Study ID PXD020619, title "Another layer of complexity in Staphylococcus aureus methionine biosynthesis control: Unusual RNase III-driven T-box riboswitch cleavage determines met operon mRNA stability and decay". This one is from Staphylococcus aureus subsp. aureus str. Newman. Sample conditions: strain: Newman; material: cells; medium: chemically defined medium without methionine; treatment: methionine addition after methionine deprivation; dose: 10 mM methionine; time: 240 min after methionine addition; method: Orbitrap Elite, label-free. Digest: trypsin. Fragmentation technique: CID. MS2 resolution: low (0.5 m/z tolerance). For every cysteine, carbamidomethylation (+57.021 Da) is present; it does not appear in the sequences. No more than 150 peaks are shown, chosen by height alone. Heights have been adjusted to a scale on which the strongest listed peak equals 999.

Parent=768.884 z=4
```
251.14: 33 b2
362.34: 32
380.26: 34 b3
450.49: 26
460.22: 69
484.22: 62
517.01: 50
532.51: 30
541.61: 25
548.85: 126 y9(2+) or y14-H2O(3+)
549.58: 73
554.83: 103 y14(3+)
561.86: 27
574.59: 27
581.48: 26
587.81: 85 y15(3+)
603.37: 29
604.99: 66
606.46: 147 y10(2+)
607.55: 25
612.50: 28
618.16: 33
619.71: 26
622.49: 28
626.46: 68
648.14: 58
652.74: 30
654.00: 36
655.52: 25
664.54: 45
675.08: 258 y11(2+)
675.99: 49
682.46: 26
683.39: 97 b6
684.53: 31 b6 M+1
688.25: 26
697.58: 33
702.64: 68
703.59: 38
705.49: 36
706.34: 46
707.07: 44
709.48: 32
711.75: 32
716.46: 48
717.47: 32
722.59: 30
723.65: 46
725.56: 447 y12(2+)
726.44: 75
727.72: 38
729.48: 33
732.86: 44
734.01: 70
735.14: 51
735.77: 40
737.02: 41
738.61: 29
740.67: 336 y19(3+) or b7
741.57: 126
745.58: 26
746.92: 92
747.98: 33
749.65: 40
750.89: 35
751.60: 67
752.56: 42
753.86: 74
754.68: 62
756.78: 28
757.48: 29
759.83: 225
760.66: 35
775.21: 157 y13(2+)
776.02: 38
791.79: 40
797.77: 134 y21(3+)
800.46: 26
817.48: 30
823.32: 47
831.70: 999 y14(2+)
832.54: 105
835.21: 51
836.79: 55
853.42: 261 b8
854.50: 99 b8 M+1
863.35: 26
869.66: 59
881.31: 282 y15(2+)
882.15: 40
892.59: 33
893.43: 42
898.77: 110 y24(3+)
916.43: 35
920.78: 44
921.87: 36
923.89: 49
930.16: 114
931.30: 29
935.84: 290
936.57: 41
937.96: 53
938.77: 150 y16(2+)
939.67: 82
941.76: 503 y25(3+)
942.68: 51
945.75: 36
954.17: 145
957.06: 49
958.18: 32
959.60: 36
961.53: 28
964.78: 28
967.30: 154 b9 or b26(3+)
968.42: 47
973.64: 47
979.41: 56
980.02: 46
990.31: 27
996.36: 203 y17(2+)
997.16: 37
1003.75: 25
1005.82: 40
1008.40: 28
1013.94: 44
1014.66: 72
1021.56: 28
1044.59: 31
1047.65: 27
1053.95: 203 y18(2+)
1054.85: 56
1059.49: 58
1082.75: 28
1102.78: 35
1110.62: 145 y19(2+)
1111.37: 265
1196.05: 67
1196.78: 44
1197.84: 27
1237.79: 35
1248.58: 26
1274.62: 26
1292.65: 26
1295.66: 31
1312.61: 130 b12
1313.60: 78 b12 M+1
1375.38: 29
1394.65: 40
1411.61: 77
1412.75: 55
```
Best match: HIESTN(deam)GINDDDVIVTHDAVRPFLTHR
Match confidence: 90%
PTMs: deamidation on N6
Elemental formula: C132H206N40O45
From protein: Ribitol-5-phosphate cytidylyltransferase 1 (tarI1, Q99WW8)
Location: 94-120
Taxon: Staphylococcus aureus